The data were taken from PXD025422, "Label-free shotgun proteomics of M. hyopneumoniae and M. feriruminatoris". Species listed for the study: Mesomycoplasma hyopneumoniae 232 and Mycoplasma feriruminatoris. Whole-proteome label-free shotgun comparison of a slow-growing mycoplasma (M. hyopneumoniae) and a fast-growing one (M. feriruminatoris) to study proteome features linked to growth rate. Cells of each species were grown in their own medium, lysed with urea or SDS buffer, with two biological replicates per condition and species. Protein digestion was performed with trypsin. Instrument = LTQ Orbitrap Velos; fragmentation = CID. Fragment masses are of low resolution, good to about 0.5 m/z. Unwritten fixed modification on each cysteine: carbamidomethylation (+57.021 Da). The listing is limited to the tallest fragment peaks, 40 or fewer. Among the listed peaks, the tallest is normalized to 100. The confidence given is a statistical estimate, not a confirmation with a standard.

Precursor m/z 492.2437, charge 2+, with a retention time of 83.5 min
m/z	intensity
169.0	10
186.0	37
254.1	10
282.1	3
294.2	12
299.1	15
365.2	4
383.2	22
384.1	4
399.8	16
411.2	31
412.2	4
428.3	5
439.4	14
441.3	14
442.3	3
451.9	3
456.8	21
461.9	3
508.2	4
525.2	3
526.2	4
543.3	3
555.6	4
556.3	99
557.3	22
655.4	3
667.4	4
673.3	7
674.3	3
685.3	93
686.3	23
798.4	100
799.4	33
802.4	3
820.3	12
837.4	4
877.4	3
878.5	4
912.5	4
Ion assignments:
mz,ion
294.2,y2
441.3,y3
556.3,y4
685.3,y5
798.4,y6
399.8,y6++
912.5,y7
456.8,y7++
186.0,b2
299.1,b3
428.3,b4
543.3,b5
837.4,b7
667.4,y5-H2O
169.0,b2-NH3
282.1,b3-NH3
411.2,b4-NH3
525.2,b5-H2O
526.2,b5-NH3
673.3,b6-NH3
820.3,b7-NH3
412.2,b4-NH3 iso1
442.3,y3 iso1
557.3,y4 iso1
674.3,b6-NH3 iso1
686.3,y5 iso1
799.4,y6 iso1
Call: ANLEDFFK (0.99)
Elemental formula: C46H66N10O14
Error: -3.2 ppm
Explained intensity: 88%
Neutral mass: 982.473 Da
Order not fixed by the main ion series: none